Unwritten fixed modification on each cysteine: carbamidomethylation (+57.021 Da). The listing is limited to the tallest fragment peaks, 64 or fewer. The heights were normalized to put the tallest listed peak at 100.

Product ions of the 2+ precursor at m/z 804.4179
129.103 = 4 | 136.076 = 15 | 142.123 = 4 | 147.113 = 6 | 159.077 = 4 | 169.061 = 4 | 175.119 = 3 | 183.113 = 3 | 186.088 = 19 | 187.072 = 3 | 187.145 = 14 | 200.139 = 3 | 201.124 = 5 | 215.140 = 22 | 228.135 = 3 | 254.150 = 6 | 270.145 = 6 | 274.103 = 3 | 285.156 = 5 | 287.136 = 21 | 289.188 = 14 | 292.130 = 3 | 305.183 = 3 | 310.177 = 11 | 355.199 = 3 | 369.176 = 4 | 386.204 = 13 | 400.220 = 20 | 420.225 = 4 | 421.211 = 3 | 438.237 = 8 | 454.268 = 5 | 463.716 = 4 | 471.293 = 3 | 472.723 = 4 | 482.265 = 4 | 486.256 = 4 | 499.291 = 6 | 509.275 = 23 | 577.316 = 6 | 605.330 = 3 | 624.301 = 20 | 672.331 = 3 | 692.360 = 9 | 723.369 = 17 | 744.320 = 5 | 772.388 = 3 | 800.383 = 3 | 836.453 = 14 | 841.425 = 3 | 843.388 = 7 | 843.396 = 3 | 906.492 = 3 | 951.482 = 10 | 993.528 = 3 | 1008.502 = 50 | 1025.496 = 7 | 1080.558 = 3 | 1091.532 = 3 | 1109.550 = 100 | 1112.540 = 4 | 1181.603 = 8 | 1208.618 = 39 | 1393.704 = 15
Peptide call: LTGQVTGDIVDAQYK (near certain)
Modified residues: none
Formula: C70H114N18O25
Precursor mass error: +0.6 ppm
Explained intensity: 80%
Backbone bonds with an ion: 12 of 14
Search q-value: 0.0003
Taxon: Enterobacter cloacae
Order not shown by the fragments: L1-T2, G3-Q4
Peak labels: 1109.55 -> y_10+, 1008.50 -> y_9+, 1208.62 -> y_11+, 509.28 -> y_4+, 215.14 -> b_2+, 287.14 -> int. TGQ, 624.30 -> y_5+, 400.22 -> b_4+, 186.09 -> int. GQ, 723.37 -> y_6+, 1393.70 -> y_13+, 136.08 -> imm. Y, 187.15 -> a_2+, 836.45 -> y_7+, 386.20 -> int. TGQV, 310.18 -> y_2+, 951.48 -> y_8+, 438.24 -> y_3+, 499.29 -> b_5+, 147.11 -> y_1+, 254.15 -> b_3-H2O+, 285.16 -> int. GQV, 201.12 -> int. VT, 129.10 -> y_1-H2O+, 420.23 -> y_3-H2O+, 159.08 -> int. TG, 482.27 -> b_5-NH3+, 183.11 -> int. VT-H2O, 471.29 -> a_5+, 228.14 -> int. QV, 274.10 -> int. TGD, 292.13 -> int. QY, 1091.53 -> y_10-H2O+, 421.21 -> y_3-NH3+, 200.14 -> int. QV-CO, 772.39 -> b_8+, 187.07 -> int. DA

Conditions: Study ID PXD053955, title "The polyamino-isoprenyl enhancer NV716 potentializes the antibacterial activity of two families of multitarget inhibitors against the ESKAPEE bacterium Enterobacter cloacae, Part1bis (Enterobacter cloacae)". The specimen is from Enterobacter cloacae. Experimental condition: strain: ATCC 23355; material: cell lysate; extract: streptavidin enrichment of click-labelled proteins. Enzymatic digestion was performed using trypsin. The peptides were measured on Q Exactive Plus. Multiply charged fragments may be listed at their singly charged m/z, since the data were charge-deconvoluted.